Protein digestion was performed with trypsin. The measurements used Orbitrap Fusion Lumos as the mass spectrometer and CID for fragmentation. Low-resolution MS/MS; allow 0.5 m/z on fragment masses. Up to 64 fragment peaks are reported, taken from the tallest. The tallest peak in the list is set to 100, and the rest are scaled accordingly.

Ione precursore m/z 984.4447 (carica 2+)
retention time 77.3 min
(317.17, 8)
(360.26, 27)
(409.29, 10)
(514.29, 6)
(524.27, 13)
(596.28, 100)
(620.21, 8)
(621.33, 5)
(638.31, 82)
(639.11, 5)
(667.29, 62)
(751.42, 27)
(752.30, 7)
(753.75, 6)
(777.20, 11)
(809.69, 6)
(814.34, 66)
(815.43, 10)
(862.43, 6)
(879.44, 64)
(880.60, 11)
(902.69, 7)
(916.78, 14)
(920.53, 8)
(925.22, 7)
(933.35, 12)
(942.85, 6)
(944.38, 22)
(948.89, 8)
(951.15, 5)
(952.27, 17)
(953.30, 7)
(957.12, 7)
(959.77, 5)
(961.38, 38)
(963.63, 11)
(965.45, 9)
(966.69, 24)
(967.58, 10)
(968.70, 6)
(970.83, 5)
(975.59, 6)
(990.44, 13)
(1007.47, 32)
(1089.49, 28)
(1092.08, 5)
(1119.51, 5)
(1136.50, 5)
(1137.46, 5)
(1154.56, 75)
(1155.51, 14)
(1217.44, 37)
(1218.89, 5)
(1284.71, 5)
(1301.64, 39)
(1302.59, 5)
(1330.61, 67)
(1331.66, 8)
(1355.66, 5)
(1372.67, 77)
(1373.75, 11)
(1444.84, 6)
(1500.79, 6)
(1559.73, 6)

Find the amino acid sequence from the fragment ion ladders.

The precursor sits at m/z 984.4447 with charge 2+, so the neutral mass is 1966.875 Da.

y series, read from the C-terminus, starting from water plus a proton (19.018):
y? 409.29: +390.27 = residues not identified by this step
y? 524.27: +114.98 = D
y? 638.31: +114.04 = N
y? 751.42: +113.11 = L/I
y? 879.44: +128.02 = Q
y? 1007.47: +128.03 = Q
y? 1154.56: +147.09 = F
y? 1301.64: +147.08 = tentatively F, or M(+15.99)
y? 1372.67: +71.03 = A
y? 1500.79: +128.12 = Q
Remainder from the last y ion to MH+: 467.09 = tentatively H + T, after taking off the terminal +229.16, order unknown

Stepping through the b ions from the N-terminus, beginning from a proton (1.007):
b1 317.17: +316.16 = S with the terminal +229.16
b? 596.28: +279.11 = residues not identified by this step
b? 667.29: +71.01 = A
b? 814.34: +147.05 = tentatively F, or M(+15.99)
b? 961.38: +147.04 = F
b? 1089.49: +128.11 = Q
b? 1217.44: +127.95 = Q
b? 1330.61: +113.17 = L/I
b? 1444.84: +114.23 = N
b? 1559.73: +114.89 = D
Subtract the last b ion from the whole peptide (MH+, less water): 390.14 = residues not identified by this step

Across the two ladders, b 317.17 to the complement of y 1500.79: 150.93 = residues not identified by this step

Result: [TMT6plex]-S{150.93}QA{147.05}FQQLND{390.27}, incomplete where a mass is shown. Mass does not tell L from I, so L stands for either.

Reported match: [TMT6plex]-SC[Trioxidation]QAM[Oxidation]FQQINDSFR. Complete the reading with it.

Gap 150.93 -> C[Trioxidation] (150.994)
Gap 147.05 -> M[Oxidation] (147.035)
Gap 390.27 -> SFR (390.202)
Whole peptide: calculated 1966.872 Da, measured 1966.875.

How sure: 90%
What each peak is: b1 = 317.17, y3 = 409.29, y4 = 524.27, b3 = 596.28, y5-18 = 620.21, y5 = 638.31, b4 = 667.29, y6 = 751.42, y6 13C = 752.30, b5 = 814.34, b5 13C = 815.43, y7-17 = 862.43, y7 = 879.44, y7 13C = 880.60, a6 = 933.35, b6-17 = 944.38, b6 = 961.38, parent-18^2 = 975.59, y8-17 = 990.44, y8 = 1007.47, b7 = 1089.49, y9-18 = 1136.50, y9-17 = 1137.46, y9 = 1154.56, y9 13C = 1155.51, b8 = 1217.44, y10-17 = 1284.71, y10 = 1301.64, b9 = 1330.61, b9 13C = 1331.66, y11-17 = 1355.66, y11 = 1372.67, y11 13C = 1373.75, b10 = 1444.84, y12 = 1500.79, b11 = 1559.73